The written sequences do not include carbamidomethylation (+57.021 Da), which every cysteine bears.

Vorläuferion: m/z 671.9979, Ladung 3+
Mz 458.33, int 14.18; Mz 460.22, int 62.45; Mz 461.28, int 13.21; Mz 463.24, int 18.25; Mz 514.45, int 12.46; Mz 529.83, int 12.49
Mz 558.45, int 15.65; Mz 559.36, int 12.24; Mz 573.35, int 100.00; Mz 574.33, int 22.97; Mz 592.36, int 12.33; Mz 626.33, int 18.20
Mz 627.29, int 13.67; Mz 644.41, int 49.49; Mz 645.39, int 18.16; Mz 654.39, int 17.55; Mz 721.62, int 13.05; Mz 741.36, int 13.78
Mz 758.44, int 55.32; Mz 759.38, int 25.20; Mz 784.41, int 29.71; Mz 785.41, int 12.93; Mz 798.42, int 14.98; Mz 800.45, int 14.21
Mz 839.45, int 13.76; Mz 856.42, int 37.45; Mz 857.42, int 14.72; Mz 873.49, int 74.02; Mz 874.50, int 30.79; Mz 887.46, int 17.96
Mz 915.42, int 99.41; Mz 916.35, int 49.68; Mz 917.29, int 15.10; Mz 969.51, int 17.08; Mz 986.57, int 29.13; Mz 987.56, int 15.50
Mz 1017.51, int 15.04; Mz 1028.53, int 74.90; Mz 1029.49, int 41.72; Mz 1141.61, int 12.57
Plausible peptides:
1) DPIHYTGMILDNALNNGR (99%)
PTMs: none
Theoretical neutral mass: 2012.9738 Da
Explained intensity: 85%
Neutral mass: 2012.972 Da
Order not fixed by the main ion series: D1-H4, T6-G7, N15-R18
Peaks accounted for: y4 at 460.22 | y5 at 573.35 | y6 at 644.41 | y7 at 758.44 | y8 at 873.49 | y9 at 986.57 | b4 at 463.24 | b5 at 626.33 | b7 at 784.41 | b8 at 915.42 | b8++ at 458.33 | b9 at 1028.53 | b10 at 1141.61 | b13++ at 721.62 | y7-NH3 at 741.36 | y8-NH3 at 856.42 | y9-NH3 at 969.51 | a8 at 887.46 | y4 iso1 at 461.28 | y5 iso1 at 574.33 | y6 iso1 at 645.39 | y7 iso1 at 759.38 | b7 iso1 at 785.41 | y8-NH3 iso1 at 857.42 | y8 iso1 at 874.50 | b8 iso1 at 916.35 | y9 iso1 at 987.56 | b9 iso1 at 1029.49

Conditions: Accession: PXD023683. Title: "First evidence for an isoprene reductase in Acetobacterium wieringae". Digestion enzyme: trypsin. Instrument: Orbitrap Fusion Lumos, HCD. MS2 resolution: low (0.5 m/z tolerance).